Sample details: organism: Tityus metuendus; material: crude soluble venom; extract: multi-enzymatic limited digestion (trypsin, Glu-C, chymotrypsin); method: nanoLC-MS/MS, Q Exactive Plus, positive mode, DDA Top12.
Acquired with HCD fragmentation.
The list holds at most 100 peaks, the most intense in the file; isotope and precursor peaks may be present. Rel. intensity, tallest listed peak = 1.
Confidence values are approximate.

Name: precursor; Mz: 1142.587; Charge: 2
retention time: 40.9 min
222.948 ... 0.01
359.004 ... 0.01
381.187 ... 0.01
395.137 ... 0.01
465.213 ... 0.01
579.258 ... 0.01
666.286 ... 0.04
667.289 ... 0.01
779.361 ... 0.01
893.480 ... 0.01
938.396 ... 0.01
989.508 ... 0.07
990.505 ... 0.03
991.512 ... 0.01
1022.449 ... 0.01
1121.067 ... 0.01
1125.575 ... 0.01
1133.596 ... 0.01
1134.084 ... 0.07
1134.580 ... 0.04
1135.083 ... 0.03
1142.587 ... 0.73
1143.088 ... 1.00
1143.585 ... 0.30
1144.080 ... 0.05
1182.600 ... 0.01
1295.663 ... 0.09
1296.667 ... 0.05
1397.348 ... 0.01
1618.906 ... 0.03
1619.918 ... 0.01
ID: ANTPDRLQQASLPLLSNTNCK, 0.90
Modifications: none | Elemental formula: C95H162N30O33S | Calculated monoisotopic mass: 2283.1641 Da | Explained intensity: 98% | Backbone bonds with an ion: 7 of 20 | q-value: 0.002 | Neutral mass: 2283.159 Da
Peaks accounted for:
y4 465.213
y5 579.258
y6 666.286
y7 779.361
y9 989.508
y16²⁺ 893.480
b11 1182.600
b12 1295.663
b15 1618.906
prec-H2O²⁺ 1133.596
prec-NH3²⁺ 1134.084
prec²⁺ 1142.587
y6 iso1 667.289
y9 iso1 990.505
y9 iso2 991.512
prec-NH3²⁺ iso1 1134.580
prec-NH3²⁺ iso2 1135.083
prec²⁺ iso1 1143.088
prec²⁺ iso2 1143.585
prec²⁺ iso3 1144.080
b12 iso1 1296.667
b15 iso1 1619.918